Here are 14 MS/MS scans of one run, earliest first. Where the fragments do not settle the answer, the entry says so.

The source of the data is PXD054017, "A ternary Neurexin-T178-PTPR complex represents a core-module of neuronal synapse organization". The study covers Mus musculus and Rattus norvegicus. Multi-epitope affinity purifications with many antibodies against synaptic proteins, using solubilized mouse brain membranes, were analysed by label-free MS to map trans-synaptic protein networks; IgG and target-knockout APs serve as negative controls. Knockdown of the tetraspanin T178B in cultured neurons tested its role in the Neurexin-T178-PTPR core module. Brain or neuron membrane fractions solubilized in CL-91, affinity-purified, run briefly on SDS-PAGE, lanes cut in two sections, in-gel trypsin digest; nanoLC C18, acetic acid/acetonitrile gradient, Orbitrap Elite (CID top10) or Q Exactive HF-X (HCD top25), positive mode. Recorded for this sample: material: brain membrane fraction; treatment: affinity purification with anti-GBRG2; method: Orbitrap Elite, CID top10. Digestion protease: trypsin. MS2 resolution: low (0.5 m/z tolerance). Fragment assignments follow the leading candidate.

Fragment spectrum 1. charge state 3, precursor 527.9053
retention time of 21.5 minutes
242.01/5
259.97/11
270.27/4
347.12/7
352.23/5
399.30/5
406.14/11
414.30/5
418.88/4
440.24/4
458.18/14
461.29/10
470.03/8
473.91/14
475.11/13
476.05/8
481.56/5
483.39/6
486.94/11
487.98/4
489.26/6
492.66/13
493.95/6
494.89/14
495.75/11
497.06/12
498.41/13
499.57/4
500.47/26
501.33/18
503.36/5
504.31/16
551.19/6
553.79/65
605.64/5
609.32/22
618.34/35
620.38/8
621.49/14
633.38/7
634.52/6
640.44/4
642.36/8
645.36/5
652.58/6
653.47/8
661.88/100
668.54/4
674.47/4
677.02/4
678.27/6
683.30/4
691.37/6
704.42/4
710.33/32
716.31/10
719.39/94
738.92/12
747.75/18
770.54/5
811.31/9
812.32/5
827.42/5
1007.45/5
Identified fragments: y5 (620.38); y9++ (553.79); y10++ (618.34); y13++ (747.75); b4 (347.12); b7 (719.39); y10-H2O++ (609.32); y13-H2O++ (738.92); b5-H2O (458.18); b13+++ or y12+++ (470.03)
Possible identities:
* SSTAERSS(+27.99)KDNSER [leaning]
* SSTAERSSK(+27.99)DNSER [doubtful]
* SSTAERS(+27.99)SKDNSER [doubtful]

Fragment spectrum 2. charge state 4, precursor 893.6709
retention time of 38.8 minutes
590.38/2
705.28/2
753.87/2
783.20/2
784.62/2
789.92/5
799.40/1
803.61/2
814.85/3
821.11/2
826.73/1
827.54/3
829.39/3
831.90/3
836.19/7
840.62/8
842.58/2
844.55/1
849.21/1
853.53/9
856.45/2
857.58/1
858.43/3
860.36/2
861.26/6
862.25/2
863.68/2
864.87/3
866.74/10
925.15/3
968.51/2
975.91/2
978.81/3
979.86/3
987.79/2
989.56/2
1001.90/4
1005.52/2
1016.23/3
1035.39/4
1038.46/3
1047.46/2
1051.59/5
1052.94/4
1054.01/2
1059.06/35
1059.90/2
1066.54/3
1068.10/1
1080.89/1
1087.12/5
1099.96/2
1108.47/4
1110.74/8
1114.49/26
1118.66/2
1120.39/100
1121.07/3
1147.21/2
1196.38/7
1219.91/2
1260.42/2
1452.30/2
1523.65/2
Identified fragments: y31+++ (1110.74); b29+++ (1059.06); b31+++ (1120.39); b31-H2O+++ or b31-NH3+++ (1114.49)
Possible identities:
* LQASSEGHEPQEDDDLAQRGQVKQEPETAPSPP selected as M+1 [leaning]

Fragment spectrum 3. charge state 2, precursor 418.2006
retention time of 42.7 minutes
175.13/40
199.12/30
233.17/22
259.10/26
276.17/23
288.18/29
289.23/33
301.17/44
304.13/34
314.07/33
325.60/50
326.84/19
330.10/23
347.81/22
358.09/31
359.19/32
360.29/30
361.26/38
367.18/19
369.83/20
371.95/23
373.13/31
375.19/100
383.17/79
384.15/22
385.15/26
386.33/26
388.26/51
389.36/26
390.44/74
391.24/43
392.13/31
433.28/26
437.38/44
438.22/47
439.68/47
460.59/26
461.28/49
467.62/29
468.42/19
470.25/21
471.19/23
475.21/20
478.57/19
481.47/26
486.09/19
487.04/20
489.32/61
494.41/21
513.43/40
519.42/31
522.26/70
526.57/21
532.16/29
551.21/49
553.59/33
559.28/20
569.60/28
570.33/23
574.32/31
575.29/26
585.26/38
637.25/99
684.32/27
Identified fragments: y1 (175.13); y2 (304.13); y3 (375.19); y4 (522.26); y5 (637.25); b2 (199.12); b3 (314.07); b4 (461.28); b5 (532.16)
Possible identities:
* (+27.99)-AVDFAER [fairly confident]
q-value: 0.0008

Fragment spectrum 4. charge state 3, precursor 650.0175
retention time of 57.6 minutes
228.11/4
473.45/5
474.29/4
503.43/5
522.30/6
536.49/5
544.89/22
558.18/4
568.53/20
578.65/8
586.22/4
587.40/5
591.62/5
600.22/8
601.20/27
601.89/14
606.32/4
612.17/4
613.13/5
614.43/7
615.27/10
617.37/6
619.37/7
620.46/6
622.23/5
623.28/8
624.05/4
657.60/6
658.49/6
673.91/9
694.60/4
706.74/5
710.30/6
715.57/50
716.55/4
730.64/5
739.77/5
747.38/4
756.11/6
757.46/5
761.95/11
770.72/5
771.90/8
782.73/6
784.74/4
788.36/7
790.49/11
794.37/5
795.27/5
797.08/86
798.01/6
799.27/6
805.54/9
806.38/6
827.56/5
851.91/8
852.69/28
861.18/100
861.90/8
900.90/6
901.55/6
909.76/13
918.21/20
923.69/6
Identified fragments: y10++ (544.89); y13++ (715.57); y14++ (797.08); y15++ (861.18); y16++ (918.21); b2 (228.11); b6 (747.38); y15-H2O++ (851.91); y15-H2O+++ (568.53)
Possible identities:
* LNQYDLLGQS(+27.99)IGKETIK [leaning]

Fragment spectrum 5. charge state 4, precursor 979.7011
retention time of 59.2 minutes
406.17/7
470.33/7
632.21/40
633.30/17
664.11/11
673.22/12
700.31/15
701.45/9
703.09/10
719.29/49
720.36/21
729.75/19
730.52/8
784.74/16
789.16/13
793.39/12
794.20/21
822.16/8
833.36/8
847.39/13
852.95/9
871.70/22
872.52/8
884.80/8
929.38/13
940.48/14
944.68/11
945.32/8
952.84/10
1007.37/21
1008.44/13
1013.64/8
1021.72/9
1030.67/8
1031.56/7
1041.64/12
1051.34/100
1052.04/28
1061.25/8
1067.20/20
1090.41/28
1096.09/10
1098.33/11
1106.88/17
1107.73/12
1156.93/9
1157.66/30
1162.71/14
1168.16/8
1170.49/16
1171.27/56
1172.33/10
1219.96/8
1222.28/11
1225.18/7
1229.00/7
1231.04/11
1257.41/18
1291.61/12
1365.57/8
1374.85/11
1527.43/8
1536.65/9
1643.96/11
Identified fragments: y3 (406.17); y5 (632.21); y6 (719.29); y7 (847.39); y8 (1007.37); y9 (1170.49); y14++ (852.95); y28++ (1536.65); b14++ (793.39); b15++ (822.16); b16++ (871.70); b19++ (1021.72); b21++ (1106.88); y21-H2O++ (1156.93); b25-NH3++ or b25-H2O++ (1291.61); y5 13C (633.30); y6 13C (720.36); y8 13C (1008.44)
Possible identities:
* EQPRPHVSVNSLLQGVDANGLQN(+0.98)GSM(+15.99)YC(+57.02)QSPEC(+57.02)AR [doubtful]
* EQPRPHVSVNSLLQGVDAN(+0.98)GLQNGSM(+15.99)YC(+57.02)QSPEC(+57.02)AR [doubtful]
* EQPRPHVSVN(+0.98)SLLQGVDANGLQNGSM(+15.99)YC(+57.02)QSPEC(+57.02)AR [doubtful]
* EQ(+0.98)PRPHVSVNSLLQGVDANGLQNGSM(+15.99)YC(+57.02)QSPEC(+57.02)AR [doubtful]

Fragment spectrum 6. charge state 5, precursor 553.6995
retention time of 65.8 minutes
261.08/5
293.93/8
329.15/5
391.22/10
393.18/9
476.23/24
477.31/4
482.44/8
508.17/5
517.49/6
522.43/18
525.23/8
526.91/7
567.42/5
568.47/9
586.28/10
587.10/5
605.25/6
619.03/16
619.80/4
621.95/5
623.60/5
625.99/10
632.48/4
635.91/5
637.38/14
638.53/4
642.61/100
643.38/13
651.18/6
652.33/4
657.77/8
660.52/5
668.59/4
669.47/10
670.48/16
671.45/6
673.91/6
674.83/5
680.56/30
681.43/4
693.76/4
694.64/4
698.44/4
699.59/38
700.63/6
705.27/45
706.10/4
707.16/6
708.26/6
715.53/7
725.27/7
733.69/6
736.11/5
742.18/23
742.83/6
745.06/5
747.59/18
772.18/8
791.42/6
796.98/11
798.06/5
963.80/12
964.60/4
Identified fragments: y3 (393.18); y6 (725.27); y13++ (747.59); y14++ (796.98); y20+++ (772.18); b9++ (522.43); b10++ (586.28); b16+++ (619.03); b17++ (963.80); b17+++ (642.61); b18+++ (680.56); b19+++ (699.59); b20+++ (742.18)
Possible identities:
* AKLHDVELHQVAERVEALGQFVM(+15.99)K selected as M+1 [confident]
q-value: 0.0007

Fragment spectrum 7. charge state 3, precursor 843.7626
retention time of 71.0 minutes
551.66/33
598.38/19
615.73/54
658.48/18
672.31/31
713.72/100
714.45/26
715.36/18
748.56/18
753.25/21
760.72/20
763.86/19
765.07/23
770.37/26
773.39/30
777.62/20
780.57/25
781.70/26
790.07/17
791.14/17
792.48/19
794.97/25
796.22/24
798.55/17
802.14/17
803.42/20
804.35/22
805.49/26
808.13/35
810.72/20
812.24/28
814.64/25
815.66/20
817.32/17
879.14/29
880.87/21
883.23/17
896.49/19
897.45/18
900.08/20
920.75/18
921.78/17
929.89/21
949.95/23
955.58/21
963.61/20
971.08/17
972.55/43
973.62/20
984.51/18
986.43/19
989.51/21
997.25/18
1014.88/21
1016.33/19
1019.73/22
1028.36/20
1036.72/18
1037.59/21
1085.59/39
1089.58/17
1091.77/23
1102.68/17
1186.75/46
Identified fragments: y6 (773.39); y8 (972.55); y9 (1085.59); y10 (1186.75); y18++ (1089.58); b8 (989.51); b9++ (551.66); b10++ (615.73); b11++ (672.31); b15++ (879.14); y8 13C (973.62)
Possible identities:
* (+27.99)-VSHEENQHLQLTIQALQDELR [doubtful]
* VS(+27.99)HEENQHLQLTIQALQDELR [doubtful]

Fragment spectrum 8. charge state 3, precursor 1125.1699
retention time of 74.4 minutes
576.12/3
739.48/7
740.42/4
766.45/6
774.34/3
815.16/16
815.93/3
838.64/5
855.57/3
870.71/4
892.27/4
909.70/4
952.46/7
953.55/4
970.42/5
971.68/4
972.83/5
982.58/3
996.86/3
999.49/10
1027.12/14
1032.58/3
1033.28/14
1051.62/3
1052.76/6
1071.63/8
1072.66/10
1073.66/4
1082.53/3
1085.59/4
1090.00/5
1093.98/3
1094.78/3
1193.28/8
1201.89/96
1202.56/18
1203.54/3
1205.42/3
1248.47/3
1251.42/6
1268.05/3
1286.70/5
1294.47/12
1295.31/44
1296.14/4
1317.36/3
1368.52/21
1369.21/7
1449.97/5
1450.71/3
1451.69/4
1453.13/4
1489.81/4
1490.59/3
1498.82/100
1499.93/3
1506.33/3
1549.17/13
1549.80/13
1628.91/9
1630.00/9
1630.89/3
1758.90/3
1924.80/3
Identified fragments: y5 (739.48); y6 (838.64); y7 (909.70); y8 (1072.66); y13++ (815.16); y14 (1758.90); y19++ (1201.89); y20++ (1295.31); y21++ (1368.52); y23++ (1498.82); y23+++ (999.49); y24++ (1549.17); y24+++ (1033.28); b7 (970.42); b6-H2O (766.45); b7-H2O (952.46); y5 13C (740.42); y8 13C (1073.66)
Possible identities:
* FQTPYFWPSNC(+57.02)WEPEN(+0.98)TDYAVYLC(+57.02)KR selected as M+1 [tentative]
* FQTPYFWPSN(+0.98)C(+57.02)WEPENTDYAVYLC(+57.02)KR selected as M+1 [doubtful]

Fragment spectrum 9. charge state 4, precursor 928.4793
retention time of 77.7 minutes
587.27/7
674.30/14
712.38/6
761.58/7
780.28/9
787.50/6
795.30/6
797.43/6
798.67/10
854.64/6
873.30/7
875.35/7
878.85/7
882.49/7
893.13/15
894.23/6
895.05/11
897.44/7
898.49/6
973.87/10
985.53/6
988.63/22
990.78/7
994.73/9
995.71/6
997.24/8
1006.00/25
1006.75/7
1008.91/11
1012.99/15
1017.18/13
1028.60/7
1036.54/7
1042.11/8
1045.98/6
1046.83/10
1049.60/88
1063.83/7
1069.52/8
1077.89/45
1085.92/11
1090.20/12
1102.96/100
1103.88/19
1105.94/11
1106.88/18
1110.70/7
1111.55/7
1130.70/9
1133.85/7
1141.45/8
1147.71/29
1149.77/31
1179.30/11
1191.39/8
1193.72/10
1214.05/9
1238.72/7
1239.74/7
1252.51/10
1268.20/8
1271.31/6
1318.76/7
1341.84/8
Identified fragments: y5 (587.27); y6 (674.30); y7 (787.50); y9 (1028.60); y18++ (1008.91); y21++ (1179.30); b10 (1193.72); b13++ (798.67); b18++ (1090.20); b21++ (1239.74); b22++ (1268.20); b23++ (1341.84); b23+++ (895.05); b27+++ (1042.11); y8-H2O (897.44); b19++ or y30+++ (1147.71)
Possible identities:
* LRQTTGLMEYC(+57.02)LEVIKENDPSGFLQISDALIR selected as M+1 [confident]
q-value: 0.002

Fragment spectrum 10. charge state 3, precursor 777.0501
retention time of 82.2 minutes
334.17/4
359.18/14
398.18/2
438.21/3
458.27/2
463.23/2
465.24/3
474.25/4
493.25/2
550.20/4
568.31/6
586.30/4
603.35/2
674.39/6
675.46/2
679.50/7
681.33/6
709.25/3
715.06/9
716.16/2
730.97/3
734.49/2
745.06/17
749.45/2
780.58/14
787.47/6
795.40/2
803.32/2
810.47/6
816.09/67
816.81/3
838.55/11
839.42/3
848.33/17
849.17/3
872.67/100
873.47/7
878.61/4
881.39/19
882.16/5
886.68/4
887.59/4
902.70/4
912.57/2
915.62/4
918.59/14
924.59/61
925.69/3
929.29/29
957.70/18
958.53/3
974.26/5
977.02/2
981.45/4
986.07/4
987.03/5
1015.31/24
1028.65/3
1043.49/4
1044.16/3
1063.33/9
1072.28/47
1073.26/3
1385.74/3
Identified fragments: y3 (359.18); y4 (474.25); y5 (603.35); y6 (674.39); y7 (787.47); y8 (915.62); y9 (1028.65); y12++ (679.50); y13++ (745.06); y14++ (780.58); y15++ (816.09); y16++ (872.67); y17++ (929.29); y18++ (957.70); y19++ (1015.31); y20++ (1043.49); y21++ (1072.28); y21+++ (715.06); b20++ (986.07); y21-H2O++ (1063.33); b5-H2O (398.18); b7-H2O (568.31); b8-H2O (681.33); y6 13C (675.46)
Possible identities:
* GEGGN(+0.98)GLLAAMEEAIKIAEDPSR [fairly confident]
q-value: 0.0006

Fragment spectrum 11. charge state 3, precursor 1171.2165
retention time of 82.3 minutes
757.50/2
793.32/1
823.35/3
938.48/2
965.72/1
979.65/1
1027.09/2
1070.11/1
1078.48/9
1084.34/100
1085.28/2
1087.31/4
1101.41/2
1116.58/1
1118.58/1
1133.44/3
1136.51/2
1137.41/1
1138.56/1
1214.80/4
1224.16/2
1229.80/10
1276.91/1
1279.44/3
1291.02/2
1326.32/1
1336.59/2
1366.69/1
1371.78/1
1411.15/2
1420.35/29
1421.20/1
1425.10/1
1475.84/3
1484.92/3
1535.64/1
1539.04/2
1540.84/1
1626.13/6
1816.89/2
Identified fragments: y12++ (757.50); y18++ (1087.31); y20++ (1229.80); y21++ (1279.44); y24++ (1420.35); y25++ (1484.92); y28++ (1626.13); y28+++ (1084.34); y25-H2O++ (1475.84)
Possible identities:
* IFPGQEPANVWVGWITSDFHQYDTGFDLDR selected as M+1 [tentative]
* IFPGQEPAN(+0.98)VWVGWITSDFHQYDTGFDLDR [doubtful]
* IFPGQ(+0.98)EPANVWVGWITSDFHQYDTGFDLDR [doubtful]

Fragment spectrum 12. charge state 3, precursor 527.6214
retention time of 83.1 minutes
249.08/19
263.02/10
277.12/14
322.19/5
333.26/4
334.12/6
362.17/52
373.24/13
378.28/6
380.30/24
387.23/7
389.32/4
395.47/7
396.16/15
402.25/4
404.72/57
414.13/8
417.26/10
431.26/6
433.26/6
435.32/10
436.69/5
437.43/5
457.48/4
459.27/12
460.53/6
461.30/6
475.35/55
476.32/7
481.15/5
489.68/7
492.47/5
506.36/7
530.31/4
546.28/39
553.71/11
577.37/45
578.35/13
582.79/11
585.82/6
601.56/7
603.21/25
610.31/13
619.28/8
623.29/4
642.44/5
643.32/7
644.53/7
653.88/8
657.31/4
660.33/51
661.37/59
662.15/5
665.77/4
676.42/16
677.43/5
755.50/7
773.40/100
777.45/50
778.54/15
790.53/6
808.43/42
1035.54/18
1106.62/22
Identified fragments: y3 (362.17); y4 (475.35); y5 (546.28); y6 (661.37); y7 (808.43); y7++ (404.72); y9++ (489.68); y10++ (582.79); b3 (417.26); b4 (603.21); b5 (660.33); b6 (773.40); b6++ (387.23); b8 (1035.54); b9 (1106.62); b9++ (553.71); b10++ (610.31); b11++ (653.88); b6-H2O (755.50); a3 (389.32); y7-NH3++ or y7-H2O++ (396.16); y4 13C (476.32)
Possible identities:
* (+27.99)-KLFWGIFDALSQK [tentative]
* K(+27.99)LFWGIFDALSQK [doubtful]

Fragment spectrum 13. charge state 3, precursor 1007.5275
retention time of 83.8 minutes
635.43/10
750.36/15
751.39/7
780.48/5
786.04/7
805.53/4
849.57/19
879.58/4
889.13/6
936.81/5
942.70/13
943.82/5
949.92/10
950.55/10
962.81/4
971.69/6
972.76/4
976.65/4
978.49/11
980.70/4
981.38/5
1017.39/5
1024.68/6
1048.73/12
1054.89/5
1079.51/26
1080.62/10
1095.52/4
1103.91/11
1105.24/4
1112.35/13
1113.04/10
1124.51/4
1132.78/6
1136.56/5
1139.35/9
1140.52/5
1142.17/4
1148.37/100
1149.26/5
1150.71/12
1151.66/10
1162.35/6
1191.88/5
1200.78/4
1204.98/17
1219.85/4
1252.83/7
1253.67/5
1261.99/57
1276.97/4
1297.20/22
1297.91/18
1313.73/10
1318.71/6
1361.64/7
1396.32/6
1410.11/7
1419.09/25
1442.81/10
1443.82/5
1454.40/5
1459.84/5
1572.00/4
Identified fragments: y5 (635.43); y6 (750.36); y7 (849.57); y8 (978.49); y9 (1079.51); y10 (1150.71); y11 (1313.73); y12 (1442.81); y13++ (786.04); y16++ (942.70); y18++ (1048.73); y19++ (1113.04); y20++ (1148.37); y21++ (1204.98); y22++ (1261.99); y23++ (1297.20); y25++ (1419.09); y26++ (1454.40); b10 (1024.68); b18++ (971.69); y19-H2O++ (1103.91); y20-H2O++ (1139.35); b8-NH3 (780.48); y6 13C (751.39); y9 13C (1080.62); y10 13C (1151.66); y12 13C (1443.82)
Possible identities:
* LAS(+27.99)QANIAQVLAELKEYATEVDVDFVR [leaning]
* (+27.99)-LASQANIAQVLAELKEYATEVDVDFVR [doubtful]

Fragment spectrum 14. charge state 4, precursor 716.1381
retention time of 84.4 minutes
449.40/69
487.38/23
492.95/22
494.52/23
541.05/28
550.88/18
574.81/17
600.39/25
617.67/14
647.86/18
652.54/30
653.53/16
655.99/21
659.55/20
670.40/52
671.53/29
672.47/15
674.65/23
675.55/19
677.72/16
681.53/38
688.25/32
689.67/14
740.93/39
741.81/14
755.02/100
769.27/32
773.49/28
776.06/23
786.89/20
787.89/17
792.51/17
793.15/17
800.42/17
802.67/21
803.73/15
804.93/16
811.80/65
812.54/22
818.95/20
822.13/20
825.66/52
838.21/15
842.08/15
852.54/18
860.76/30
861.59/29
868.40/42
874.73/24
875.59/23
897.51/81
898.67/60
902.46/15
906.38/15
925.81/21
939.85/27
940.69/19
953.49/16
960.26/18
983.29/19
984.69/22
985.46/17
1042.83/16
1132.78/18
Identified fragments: y4 (487.38); y5 (600.39); y7 (800.42); y8 (897.51); y8++ (449.40); y9 (984.69); y14++ (793.15); y22+++ (811.80); b14++ (769.27); b15++ (825.66); b17++ (939.85); b18++ (983.29)
Possible identities:
* (+27.99)-LEASSGILEVLHC(+57.02)VLVESPEALNIIK [doubtful]
* LEAS(+27.99)SGILEVLHC(+57.02)VLVESPEALNIIK [doubtful]
* LEASS(+27.99)GILEVLHC(+57.02)VLVESPEALNIIK [doubtful]